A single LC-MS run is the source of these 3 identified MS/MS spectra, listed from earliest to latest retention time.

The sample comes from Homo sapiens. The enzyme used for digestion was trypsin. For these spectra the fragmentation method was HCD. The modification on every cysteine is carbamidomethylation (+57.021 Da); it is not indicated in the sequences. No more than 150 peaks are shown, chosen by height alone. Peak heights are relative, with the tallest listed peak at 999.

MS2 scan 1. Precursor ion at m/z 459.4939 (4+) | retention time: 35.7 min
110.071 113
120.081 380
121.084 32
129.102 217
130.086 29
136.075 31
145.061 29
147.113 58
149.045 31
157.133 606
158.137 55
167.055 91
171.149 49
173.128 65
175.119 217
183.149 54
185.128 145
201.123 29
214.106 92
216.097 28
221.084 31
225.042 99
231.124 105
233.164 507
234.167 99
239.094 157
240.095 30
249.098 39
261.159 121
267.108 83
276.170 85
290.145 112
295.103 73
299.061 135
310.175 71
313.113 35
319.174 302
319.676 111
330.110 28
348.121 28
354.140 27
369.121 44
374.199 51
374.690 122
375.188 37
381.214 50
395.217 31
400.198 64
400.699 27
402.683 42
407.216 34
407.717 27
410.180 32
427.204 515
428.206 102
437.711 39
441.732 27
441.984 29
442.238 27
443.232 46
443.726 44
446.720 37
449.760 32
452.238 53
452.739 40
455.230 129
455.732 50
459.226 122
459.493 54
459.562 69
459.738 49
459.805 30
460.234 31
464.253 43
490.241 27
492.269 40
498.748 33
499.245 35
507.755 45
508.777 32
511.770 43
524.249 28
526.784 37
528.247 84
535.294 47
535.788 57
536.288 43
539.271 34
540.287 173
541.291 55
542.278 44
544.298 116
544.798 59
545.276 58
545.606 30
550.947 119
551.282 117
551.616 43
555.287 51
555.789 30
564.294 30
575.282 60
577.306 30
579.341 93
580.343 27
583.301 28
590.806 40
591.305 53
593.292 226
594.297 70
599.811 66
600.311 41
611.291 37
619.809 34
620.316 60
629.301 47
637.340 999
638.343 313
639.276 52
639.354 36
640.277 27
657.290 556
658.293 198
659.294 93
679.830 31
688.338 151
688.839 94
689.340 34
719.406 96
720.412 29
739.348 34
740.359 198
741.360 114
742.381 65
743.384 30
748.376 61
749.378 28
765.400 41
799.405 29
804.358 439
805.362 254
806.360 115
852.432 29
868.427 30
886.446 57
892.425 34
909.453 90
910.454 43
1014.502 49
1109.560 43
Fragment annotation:
ion	m/z
y1 +R	175.119
y2 +D	290.145
y3 +H	427.204
y3(2+)	214.106
y4 +L	540.287
y5 +P	637.340
y5(2+)	319.174
y6 +Q	765.400
y7 +S	852.432
y8 +G	909.453
y8(2+)	455.230
y9(2+) +L	511.770
y10 +S	1109.560
y10(2+)	555.287
y11(2+) +E	619.809
y12(2+) +H	688.338
y14(3+) +FK	550.947
y15(4+) +L	441.732
b2 +AL	185.128
b7(2+)	407.216
b9(2+) +LG	492.269
b10(2+) +S	535.788
b11(2+) +Q	599.811
y3-17	410.180
y5-17	620.316
y6-17	748.376
y6-18(2+)	374.199
y6-17(2+)	374.690
y8-17	892.425
y8-17(2+)	446.720
y11-17(2+)	611.291
y12-17(2+)	679.830
b5-18	579.341
b10-18(2+)	526.784
b11-18(2+)	590.806
b11-17(2+)	591.305
a2	157.133
p(4+)	459.493
int GS	145.061
int SL-28	173.128
int SL	201.123
int SQ	216.097
int LF-28	233.164
int HE-18	249.098
int LF	261.159
int HE	267.108
int FK	276.170
int HES	354.140
immonium H	110.071
immonium F	120.081
immonium F 13C	121.084
a2 13C	158.137
int LF-28 13C	234.167
y5(2+) 13C	319.676
y6-17(2+) 13C	375.188
b7(2+) 13C	407.717
y3 13C	428.206
y15(4+) 13C	441.984
y15(4+) 13C2	442.238
y8(2+) 13C	455.732
b10(2+) 13C	536.288
y4 13C	541.291
y14(3+) 13C	551.282
y14(3+) 13C2	551.616
y10(2+) 13C	555.789
b5-18 13C	580.343
b11(2+) 13C	600.311
y5 13C	638.343
y12(2+) 13C	688.839
y12(2+) 13C2	689.340
y6-17 13C	749.378
y8 13C	910.454
Likeliest peptide: ALFKHESLGSQPLHDR
Estimated confidence: 99%
Stretches of unproven order: F3-K4

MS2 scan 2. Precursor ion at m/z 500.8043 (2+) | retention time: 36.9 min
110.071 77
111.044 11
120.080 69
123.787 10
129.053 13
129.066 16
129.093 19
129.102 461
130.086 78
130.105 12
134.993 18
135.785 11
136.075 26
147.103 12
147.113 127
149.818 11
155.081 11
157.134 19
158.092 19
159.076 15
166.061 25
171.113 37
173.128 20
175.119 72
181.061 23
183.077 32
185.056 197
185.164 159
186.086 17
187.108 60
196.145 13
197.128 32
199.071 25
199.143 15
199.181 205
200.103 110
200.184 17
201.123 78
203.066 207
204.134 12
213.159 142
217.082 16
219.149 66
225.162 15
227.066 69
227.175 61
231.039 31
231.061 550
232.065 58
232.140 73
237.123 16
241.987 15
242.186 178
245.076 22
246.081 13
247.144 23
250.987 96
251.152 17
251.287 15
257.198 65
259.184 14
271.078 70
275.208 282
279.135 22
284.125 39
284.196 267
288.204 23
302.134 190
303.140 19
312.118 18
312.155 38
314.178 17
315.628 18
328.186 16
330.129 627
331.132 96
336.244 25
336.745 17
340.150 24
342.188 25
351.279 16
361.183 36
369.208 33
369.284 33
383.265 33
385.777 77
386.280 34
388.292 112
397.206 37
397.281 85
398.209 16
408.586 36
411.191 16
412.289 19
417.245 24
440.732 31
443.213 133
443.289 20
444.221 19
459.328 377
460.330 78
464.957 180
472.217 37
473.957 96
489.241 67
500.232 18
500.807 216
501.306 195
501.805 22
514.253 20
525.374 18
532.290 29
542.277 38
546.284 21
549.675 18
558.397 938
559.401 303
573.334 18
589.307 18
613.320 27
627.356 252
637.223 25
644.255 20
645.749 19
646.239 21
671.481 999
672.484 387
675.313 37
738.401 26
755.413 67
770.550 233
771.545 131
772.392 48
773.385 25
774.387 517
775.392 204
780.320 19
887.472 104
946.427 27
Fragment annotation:
ion	m/z
y1 +K	147.113
y2 +K	275.208
y3 +L	388.292
y4 +A	459.328
y5 +V	558.397
y6 +I	671.481
y6(2+)	336.244
y7 +V	770.550
y7(2+)	385.777
y8(2+) +D	443.289
b2 +DD	231.061
b3 +V	330.129
b4 +I	443.213
b5 +V	542.277
b6 +A	613.320
y1-18	129.102
y1-17	130.086
y2-18	257.198
b3-18	312.118
a2	203.066
a3	302.134
p(2+)	500.807
int VA	171.113
int VI-28	185.164
int VI	213.159
int LK	242.186
int IVA	284.196
int DVI	328.186
int VIVA	383.265
int IVAL	397.281
int VALK	412.289
y1-18 13C	130.105
b2 13C	232.065
a3 13C	303.140
b3 13C	331.132
y6(2+) 13C	336.745
y7(2+) 13C	386.280
y4 13C	460.330
p(2+) 13C	501.306
p(2+) 13C2	501.805
y5 13C	559.401
y6 13C	672.484
Likeliest peptide: DDVIVALKK
Estimated confidence: 99%
Stretches of unproven order: none

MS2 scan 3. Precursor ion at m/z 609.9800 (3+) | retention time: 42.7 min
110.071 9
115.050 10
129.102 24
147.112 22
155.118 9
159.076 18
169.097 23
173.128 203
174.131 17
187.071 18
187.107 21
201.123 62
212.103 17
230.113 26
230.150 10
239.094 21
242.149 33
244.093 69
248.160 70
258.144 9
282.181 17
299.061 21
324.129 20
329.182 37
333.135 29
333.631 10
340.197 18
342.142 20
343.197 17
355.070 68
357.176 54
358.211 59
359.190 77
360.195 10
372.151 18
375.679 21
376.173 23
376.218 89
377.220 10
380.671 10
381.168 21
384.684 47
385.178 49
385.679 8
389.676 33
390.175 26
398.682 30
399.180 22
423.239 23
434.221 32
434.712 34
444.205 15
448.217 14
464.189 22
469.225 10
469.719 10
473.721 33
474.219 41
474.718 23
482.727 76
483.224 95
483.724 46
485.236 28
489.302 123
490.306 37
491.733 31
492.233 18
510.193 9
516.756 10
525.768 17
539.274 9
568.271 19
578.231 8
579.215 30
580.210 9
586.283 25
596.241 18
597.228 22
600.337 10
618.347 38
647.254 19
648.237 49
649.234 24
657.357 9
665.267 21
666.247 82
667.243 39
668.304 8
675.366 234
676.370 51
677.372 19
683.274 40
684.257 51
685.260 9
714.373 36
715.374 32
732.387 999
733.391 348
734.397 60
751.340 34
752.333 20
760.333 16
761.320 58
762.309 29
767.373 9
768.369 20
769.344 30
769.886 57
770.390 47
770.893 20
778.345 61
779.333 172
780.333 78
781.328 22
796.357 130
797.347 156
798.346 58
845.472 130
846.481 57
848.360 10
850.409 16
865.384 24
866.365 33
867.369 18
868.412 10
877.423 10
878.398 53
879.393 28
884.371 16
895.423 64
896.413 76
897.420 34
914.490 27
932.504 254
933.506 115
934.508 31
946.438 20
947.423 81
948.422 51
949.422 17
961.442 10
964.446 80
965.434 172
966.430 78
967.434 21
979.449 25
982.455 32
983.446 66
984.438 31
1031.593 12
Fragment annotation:
ion	m/z
y1 +K	147.112
y2 +T	248.160
y3 +Q	376.218
y4 +I	489.302
y5 +E	618.347
y6 +G	675.366
y7 +G	732.387
y8 +L	845.472
y8(2+)	423.239
y9 +S	932.504
b3 +QEN	372.151
b5 +HS	596.241
b6 +S	683.274
b6(2+)	342.142
b7 +L	796.357
b7(2+)	398.682
b8 +V	895.423
b8(2+)	448.217
b9 +S	982.455
b9(2+)	491.733
y1-18	129.102
y2-18	230.150
y3-18	358.211
y3-17	359.190
y5-18	600.337
y6-18	657.357
y6-18(2+)	329.182
y7-18	714.373
y9-18	914.490
b5-18	578.231
b5-17	579.215
b6-18	665.267
b6-17	666.247
b6-18(2+)	333.135
b6-17(2+)	333.631
b7-18	778.345
b7-17	779.333
b7-18(2+)	389.676
b8-18	877.423
b8-17	878.398
b9-18	964.446
b9-17	965.434
b9-18(2+)	482.727
b9-17(2+)	483.224
b10-18(2+)	539.274
b11-17(2+)	568.271
a2	230.113
int GG	115.050
int GE-28	159.076
int VS-18	169.097
int SL-28	173.128
int GE	187.071
int VS	187.107
int SL	201.123
int IQ	242.149
int EN	244.093
int SLG	258.144
int IQT	343.197
int LGGE	357.176
immonium H	110.071
int SL-28 13C	174.131
y3-17 13C	360.195
y3 13C	377.220
b7-18(2+) 13C	390.175
b7(2+) 13C	399.180
b9-17(2+) 13C	483.724
y4 13C	490.306
b9(2+) 13C	492.233
y6 13C	676.370
y6 13C2	677.372
y7-18 13C	715.374
y7 13C	733.391
y7 13C2	734.397
b7-17 13C	780.333
y8 13C	846.481
b8-17 13C	879.393
y9 13C	933.506
y9 13C2	934.508
b9-17 13C	966.430
b9-17 13C2	967.434
Likeliest peptide: QENHSSLVSLGGEIQTK with an M+1 precursor
Estimated confidence: 90%
Stretches of unproven order: Q1-N3, H4-S5